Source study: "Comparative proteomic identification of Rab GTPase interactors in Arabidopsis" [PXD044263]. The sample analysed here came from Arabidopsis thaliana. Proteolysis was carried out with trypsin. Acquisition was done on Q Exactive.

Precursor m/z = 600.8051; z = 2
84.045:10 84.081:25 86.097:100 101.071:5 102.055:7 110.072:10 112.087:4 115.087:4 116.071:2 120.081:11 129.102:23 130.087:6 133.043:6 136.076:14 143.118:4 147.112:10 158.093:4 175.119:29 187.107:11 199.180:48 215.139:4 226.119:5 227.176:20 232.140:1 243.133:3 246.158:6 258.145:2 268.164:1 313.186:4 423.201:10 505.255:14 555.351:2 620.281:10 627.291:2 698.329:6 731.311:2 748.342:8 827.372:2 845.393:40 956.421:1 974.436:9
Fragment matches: y1 175.119, y2 246.158, y4 505.255, y5 620.281, y6 748.342, y7 845.393, y7++ 423.201, y8 974.436, b2 227.176, y1-NH3 158.093, y6-NH3 731.311, y8-H2O 956.421, a2 199.180, internal LE-CO 215.139, internal PQ 226.119, internal LE 243.133, immonium E-H2O 84.045, immonium L/I 86.097, immonium Q 101.071, immonium E 102.055, immonium R-NH3 112.087, immonium C(cam) 133.043
Shortlist:
1. LLEPQDC(cam)VAR (99%)
Monoisotopic mass: 1199.5969 Da
Precursor error: -1.0 ppm
Bonds covered: 7 of 9
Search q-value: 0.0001
Protein: Serine/threonine-protein phosphatase 2A 65 kDa regulatory subunit A alpha isoform (PP2AA1, Q38845)
Location: 232-241
Taxon: Arabidopsis thaliana
Stretches of unproven order: C7-V8